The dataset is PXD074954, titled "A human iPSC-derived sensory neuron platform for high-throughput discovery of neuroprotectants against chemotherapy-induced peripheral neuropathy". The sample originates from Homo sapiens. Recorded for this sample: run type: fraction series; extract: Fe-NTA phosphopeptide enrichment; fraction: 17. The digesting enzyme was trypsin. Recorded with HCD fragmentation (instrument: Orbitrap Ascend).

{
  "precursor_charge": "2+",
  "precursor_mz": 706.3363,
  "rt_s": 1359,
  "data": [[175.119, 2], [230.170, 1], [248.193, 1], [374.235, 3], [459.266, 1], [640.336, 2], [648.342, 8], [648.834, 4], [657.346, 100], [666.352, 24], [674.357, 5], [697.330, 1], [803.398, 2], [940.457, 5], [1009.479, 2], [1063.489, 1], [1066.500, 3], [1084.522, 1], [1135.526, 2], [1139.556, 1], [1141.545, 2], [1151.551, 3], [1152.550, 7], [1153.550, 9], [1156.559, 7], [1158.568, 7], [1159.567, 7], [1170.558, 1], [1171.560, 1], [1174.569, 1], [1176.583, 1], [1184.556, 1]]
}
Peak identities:
- y1 +R, 175.12
- y4 +LGN, 459.27
- y6 +SQ, 674.36
- y7 +E, 803.40
- y8 +H, 940.46
- b3-H3PO4, 640.34
- precursor-H3PO4^2, 657.35
- precursor-H2O^2, 697.33
Candidate: [+304.2071]-S[+79.9663]HESQLGNR (confident, 99%)
Precursor mass error: +0.2 ppm
Bond coverage: 5 of 8
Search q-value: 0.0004
Protein's organism: Homo sapiens
Measured neutral mass: 1410.658 Da
Order not shown by the fragments: S4-Q5, L6-N8